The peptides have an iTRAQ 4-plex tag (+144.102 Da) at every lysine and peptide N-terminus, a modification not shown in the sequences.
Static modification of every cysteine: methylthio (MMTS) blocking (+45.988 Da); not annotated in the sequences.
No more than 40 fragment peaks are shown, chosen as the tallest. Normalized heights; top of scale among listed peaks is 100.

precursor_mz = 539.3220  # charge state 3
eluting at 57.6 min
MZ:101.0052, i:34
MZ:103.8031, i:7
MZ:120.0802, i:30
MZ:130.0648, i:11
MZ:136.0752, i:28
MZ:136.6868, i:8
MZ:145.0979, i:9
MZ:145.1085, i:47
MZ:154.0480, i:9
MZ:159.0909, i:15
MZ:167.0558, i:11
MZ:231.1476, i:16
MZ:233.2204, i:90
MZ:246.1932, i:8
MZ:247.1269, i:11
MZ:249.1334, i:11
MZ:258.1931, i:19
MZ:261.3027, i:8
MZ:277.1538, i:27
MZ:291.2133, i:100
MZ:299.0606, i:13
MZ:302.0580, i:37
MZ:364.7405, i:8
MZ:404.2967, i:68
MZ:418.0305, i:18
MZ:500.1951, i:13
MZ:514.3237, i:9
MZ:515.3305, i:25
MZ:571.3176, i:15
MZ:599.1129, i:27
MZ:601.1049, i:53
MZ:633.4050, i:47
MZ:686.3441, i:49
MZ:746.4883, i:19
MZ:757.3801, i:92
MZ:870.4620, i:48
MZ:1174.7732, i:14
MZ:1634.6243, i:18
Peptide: LPTDDAILTQLK
Confidence: very high
Error: +0.3 ppm
Explained intensity: 51%
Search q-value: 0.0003
What each peak is:
intact tag 145.1085
b1 258.1931
y1 291.2133
y5-H2O(2+) 364.7405
y2 404.2967
PTDDA internal 500.1951
y3-NH3 515.3305
b4 571.3176
y4 633.4050
b5 686.3441
y5 746.4883
b6 757.3801
b7 870.4620

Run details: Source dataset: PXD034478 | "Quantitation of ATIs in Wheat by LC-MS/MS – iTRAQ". Species in the dataset: Triticum aestivum and Triticum turgidum subsp. durum. Protease: trypsin. For these measurements the instrument was Q Exactive HF.